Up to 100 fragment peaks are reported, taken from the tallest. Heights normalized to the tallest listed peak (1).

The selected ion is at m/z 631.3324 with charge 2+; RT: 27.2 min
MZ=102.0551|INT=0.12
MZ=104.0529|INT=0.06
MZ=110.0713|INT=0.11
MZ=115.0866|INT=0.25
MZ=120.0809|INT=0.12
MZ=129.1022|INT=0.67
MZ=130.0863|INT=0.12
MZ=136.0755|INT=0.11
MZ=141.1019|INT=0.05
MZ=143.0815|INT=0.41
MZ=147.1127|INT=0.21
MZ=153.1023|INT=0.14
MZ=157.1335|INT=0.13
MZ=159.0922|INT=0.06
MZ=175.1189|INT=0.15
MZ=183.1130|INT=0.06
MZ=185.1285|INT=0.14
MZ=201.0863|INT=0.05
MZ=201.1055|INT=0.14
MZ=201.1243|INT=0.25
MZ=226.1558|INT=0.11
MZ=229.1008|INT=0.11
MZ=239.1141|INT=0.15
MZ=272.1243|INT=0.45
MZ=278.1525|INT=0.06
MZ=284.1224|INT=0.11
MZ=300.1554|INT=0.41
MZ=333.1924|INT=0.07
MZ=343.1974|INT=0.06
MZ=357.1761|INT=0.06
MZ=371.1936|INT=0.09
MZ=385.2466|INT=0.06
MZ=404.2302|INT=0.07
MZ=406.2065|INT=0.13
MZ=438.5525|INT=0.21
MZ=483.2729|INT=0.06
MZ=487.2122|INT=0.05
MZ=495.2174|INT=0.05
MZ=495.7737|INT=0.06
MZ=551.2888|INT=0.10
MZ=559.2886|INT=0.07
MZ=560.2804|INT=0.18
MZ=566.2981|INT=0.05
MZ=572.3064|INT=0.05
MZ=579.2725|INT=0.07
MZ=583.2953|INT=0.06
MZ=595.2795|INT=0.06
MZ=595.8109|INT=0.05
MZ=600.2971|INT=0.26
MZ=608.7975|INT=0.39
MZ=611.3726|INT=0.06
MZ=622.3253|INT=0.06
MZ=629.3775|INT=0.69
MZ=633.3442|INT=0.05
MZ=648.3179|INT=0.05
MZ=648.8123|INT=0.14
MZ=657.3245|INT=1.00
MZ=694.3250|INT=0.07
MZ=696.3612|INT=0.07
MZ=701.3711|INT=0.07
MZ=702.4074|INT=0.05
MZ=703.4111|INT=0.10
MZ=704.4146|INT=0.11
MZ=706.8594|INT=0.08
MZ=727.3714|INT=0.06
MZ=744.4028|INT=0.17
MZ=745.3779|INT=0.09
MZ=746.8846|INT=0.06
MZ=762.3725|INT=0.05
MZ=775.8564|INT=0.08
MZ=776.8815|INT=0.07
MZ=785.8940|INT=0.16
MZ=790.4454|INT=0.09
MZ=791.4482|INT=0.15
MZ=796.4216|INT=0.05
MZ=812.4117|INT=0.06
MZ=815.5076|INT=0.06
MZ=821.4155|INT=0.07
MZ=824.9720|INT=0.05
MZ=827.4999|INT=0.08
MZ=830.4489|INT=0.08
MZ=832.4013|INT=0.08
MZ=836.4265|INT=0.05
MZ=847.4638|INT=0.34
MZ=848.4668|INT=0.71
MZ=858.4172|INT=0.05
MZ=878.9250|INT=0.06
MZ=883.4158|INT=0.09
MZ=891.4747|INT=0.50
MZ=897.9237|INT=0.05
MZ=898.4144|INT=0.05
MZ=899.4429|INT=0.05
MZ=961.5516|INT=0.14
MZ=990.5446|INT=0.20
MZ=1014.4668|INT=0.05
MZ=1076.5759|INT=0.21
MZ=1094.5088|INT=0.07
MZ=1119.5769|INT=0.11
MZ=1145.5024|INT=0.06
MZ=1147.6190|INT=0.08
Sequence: AAEVFDPKAWK [99%]
PTMs: none
Formula: C60H88N14O16
Error: -0.0 ppm
Share of listed intensity explained: 37%
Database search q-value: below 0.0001
From protein: Non-specific serine/threonine protein kinase (Amuc_1769, B2UMN1)
Residues: 665-675
Order taken from the database: P7-K8
Peak annotations:
102.0551 immonium E
115.0866 a2
120.0809 immonium F
129.1022 y1-H2O
130.0863 y1-NH3
143.0815 b2
147.1127 y1
159.0922 immonium W
272.1243 b3
300.1554 int AEV
333.1924 y2
343.1974 a4
371.1936 b4
404.2302 y3
483.2729 int PKAW
495.7737 y8(2+)
551.2888 y9-H2O(2+)
595.8109 y10(2+)
622.3253 precursor-H2O(2+)
629.3775 y5
727.3714 y6-NH3
744.4028 y6
891.4747 y7
990.5446 y8
1119.5769 y9
Likely also present: GKGEDIPADAGTVPPWMTPSGRER (4+), giving y1 175.1189, b5 487.2122, b6 600.2971, y6 701.3711, b9 883.4158

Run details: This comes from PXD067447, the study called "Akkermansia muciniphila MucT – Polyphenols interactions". Source organism: Akkermansia muciniphila ATCC BAA-835. The sample: strain: MucT (ATCC BAA-835); material: cells; medium: basal medium; treatment: vehicle control; time: 21 h. The digesting enzyme was trypsin. Mass spectrometer Orbitrap Exploris 480, fragmentation HCD.